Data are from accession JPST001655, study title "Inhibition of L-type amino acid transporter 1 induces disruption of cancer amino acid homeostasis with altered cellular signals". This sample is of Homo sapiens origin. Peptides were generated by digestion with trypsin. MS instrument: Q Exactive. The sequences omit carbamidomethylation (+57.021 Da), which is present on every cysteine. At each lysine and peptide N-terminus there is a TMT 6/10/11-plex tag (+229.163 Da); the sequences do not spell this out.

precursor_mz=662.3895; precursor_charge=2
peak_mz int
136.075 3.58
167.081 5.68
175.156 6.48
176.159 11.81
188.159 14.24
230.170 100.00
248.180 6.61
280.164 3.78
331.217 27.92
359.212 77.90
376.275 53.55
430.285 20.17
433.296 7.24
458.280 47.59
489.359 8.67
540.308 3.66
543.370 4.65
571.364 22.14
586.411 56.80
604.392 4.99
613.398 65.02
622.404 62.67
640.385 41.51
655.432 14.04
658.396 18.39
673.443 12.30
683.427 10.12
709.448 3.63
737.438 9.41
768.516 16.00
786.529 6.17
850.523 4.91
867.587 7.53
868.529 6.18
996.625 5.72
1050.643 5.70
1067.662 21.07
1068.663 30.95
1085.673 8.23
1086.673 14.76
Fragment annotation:
376.275	y1 +K
489.359	y2 +L
586.411	y3 +P
359.212	b1 +E
458.280	b2 +V
571.364	b3 +L
655.432	y4-H3PO4
768.516	y5-H3PO4
867.587	y6-H3PO4
640.385	b4-H3PO4
737.438	b5-H3PO4
850.523	b6-H3PO4
331.217	a1
430.285	a2
543.370	a3
613.398	precursor-H3PO4++
230.170	tag ion
Candidate peptides:
  EVLS(ph)PLK	0.99
Theoretical neutral mass: 1322.7616 Da
Cleavages seen: 6 of 6
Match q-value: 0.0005
From protein: Protein POF1B (POF1B, Q8WVV4)
Position in protein: 73-79
Organism: Homo sapiens